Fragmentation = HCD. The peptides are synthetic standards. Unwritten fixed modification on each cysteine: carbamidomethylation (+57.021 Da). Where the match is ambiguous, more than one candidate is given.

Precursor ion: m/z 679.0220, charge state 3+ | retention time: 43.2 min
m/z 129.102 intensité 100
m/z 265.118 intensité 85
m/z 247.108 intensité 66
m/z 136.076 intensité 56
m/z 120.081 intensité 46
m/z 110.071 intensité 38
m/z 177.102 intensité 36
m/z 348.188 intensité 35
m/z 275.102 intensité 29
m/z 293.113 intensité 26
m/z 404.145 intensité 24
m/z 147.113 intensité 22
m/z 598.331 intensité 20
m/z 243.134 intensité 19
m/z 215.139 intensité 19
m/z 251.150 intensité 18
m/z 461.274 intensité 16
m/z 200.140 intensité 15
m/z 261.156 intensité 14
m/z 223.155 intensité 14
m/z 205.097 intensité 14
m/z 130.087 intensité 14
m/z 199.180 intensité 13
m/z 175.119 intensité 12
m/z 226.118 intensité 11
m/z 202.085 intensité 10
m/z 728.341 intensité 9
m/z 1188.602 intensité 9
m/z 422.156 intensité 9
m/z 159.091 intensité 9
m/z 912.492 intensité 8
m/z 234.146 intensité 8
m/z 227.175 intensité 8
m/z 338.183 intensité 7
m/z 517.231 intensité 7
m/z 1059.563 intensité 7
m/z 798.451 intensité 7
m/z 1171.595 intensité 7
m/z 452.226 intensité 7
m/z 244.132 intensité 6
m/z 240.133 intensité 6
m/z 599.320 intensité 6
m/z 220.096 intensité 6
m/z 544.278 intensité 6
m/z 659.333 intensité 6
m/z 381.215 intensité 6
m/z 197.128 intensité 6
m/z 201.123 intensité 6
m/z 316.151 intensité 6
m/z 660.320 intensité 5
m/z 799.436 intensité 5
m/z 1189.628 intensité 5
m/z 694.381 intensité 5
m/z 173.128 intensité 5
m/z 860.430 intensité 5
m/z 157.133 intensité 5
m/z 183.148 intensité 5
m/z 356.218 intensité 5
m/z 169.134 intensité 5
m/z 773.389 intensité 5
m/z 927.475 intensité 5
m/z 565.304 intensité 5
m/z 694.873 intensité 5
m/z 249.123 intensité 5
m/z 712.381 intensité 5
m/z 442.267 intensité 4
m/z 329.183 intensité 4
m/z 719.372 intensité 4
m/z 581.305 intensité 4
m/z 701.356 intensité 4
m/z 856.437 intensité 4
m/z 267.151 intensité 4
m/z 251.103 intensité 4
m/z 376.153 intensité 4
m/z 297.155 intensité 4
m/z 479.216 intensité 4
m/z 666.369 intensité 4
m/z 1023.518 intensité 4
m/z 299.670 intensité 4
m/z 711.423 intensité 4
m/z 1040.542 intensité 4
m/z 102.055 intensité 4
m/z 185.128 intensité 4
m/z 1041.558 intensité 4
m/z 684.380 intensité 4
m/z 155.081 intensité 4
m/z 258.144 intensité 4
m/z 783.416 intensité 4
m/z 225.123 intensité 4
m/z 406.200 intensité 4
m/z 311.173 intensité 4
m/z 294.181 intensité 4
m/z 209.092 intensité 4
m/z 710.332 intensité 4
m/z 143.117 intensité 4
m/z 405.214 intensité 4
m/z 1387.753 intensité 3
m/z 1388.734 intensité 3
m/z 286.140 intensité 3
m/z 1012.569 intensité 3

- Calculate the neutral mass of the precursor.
  2034.044 Da, which is the difference m/z − 1.00728 multiplied by 3.

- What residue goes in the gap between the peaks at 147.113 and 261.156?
  The residue mass of asparagine (N) is 114.043, which matches the gap of 114.043.

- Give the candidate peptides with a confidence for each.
  1. EYELLAKEFNSLHISNK	99%

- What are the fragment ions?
  147.113 is y1 | 261.156 is y2 | 348.188 is y3 | 461.274 is y4 | 598.331 is y5 | 299.670 is y5²⁺ | 711.423 is y6 | 356.218 is y6²⁺ | 798.451 is y7 | 912.492 is y8 | 1059.563 is y9 | 1188.602 is y10 | 1387.753 is y12 | 694.381 is y12²⁺ | 293.113 is b2 | 422.156 is b3 | 719.372 is b6 | 129.102 is y1-H2O | 130.087 is y1-NH3 | 244.132 is y2-NH3 | 581.305 is y5-NH3 | 1041.558 is y9-H2O | 275.102 is b2-H2O | 404.145 is b3-H2O | 517.231 is b4-H2O | 701.356 is b6-H2O | 102.055 is a1 | 265.118 is a2 | 157.133 is LA-CO internal | 173.128 is SL-CO internal | 185.128 is LA internal | 199.180 is LL-CO internal | 200.140 is AK internal | 201.123 is SL internal | 202.085 is NS internal | 215.139 is EL-CO internal | 223.155 is LH-CO internal | 225.123 is EL-H2O internal | 227.175 is LL internal | 240.133 is KE-H2O internal | 243.134 is EL internal | 251.150 is LH internal | 258.144 is KE internal | 311.173 is AKE-H2O internal | 329.183 is AKE internal | 338.183 is SLH internal | 405.214 is KEF internal | 406.200 is YEL internal | 442.267 is LAKE internal | 452.226 is NSLH internal | 110.071 is imm H | 120.081 is imm F | 136.076 is imm Y

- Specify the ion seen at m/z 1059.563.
  The peak at m/z 1059.563 comes from y9, that is, the last 9 residues (FNSLHISNK), charge 1+.